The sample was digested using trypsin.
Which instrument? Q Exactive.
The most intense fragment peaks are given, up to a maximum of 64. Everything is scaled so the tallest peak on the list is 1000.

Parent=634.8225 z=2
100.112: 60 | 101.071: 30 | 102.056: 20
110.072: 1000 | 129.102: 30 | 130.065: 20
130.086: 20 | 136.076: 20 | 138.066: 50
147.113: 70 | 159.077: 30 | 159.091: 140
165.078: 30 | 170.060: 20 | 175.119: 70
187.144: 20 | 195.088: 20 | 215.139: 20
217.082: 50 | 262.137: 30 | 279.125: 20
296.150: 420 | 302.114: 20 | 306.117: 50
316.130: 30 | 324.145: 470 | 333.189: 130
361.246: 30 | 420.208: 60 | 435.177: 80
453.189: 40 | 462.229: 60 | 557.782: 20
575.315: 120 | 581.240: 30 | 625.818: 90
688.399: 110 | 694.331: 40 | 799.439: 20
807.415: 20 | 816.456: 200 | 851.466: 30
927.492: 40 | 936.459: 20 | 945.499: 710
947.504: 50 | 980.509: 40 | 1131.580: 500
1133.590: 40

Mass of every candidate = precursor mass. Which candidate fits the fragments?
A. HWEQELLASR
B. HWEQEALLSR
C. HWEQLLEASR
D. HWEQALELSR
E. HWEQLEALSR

C - HWEQLLEASR. Matched b and y fragment ions: 10 for A, 8 for B, 13 for C, 8 for D and 10 for E.

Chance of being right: 0.99
Assignments:
mz,ion
175.119,y1 +R
333.189,y3 +AS
462.229,y4 +E
575.315,y5 +L
688.399,y6 +L
816.456,y7 +Q
945.499,y8 +E
1131.580,y9 +W
324.145,b2 +HW
453.189,b3 +E
694.331,b5 +QL
807.415,b6 +L
936.459,b7 +E
799.439,y7-NH3
927.492,y8-H2O
557.782,y9-NH3²⁺
435.177,b3-H2O
296.150,a2
625.818,precursor-H2O²⁺
159.077,int(AS)
316.130,int(WE)
101.071,immonium Q
102.056,immonium E
110.072,immonium H
159.091,immonium W